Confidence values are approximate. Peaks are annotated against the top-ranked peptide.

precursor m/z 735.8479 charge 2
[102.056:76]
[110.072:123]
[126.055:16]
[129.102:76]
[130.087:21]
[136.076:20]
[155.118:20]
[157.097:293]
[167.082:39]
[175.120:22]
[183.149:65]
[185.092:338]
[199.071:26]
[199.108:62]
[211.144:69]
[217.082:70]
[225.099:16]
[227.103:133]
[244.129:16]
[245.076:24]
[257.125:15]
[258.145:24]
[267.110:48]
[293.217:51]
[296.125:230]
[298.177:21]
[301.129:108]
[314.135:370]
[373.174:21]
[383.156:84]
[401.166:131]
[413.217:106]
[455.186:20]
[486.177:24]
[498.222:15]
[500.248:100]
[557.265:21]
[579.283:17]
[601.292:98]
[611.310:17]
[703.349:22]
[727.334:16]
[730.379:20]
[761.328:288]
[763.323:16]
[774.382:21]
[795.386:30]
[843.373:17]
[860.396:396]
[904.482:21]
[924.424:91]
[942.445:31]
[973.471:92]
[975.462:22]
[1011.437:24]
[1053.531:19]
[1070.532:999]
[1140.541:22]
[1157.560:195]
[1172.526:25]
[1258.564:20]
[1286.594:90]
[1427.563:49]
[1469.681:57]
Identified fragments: immonium E at 102.056; immonium H at 110.072; y1-18 at 129.102; y1-17 at 130.087; a2 at 157.097; b2-18 at 167.082; internal PI-28 at 183.149; b2 at 185.092; internal ES-18 at 199.071; internal PE-28 at 199.108; internal PI at 211.144; internal ES at 217.082; internal SH at 225.099; internal PE at 227.103; y2-18 at 258.145; internal HE at 267.110; b3-18 at 296.125; internal SPI at 298.177; b3 at 314.135; a4 at 373.174; b4-18 at 383.156; b4 at 401.166; y3 at 413.217; internal TSHE at 455.186; internal C[+57.0215]TSH at 486.177; b5 at 498.222; y4 at 500.248; y10^2+ at 579.283; y5 at 601.292; b6 at 611.310; precursor-17^2+ at 727.334; y6 at 761.328; y7-17 at 843.373; y7 at 860.396; y8 at 973.471; y9 at 1070.532; y10-17 at 1140.541; y10 at 1157.560; y11 at 1286.594
Leading candidate: SPESPIVC[+57.0215]TSHEK
Certainty: 0.99
Close rivals: nothing close
Error: -0.5 ppm
Explained intensity: 86%
Observed mass: 1469.681 Da

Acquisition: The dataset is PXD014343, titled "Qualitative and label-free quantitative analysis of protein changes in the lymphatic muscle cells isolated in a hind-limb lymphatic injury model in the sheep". The analysed material came from Ovis aries. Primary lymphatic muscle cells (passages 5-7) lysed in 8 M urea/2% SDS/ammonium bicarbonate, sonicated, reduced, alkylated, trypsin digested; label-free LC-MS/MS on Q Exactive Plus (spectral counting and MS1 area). The sample: material: primary lymphatic muscle cells (cultured); medium: DMEM high glucose with 10% fetal bovine serum; pooling: cells pooled from three sheep by leg of origin. Digestion enzyme: trypsin.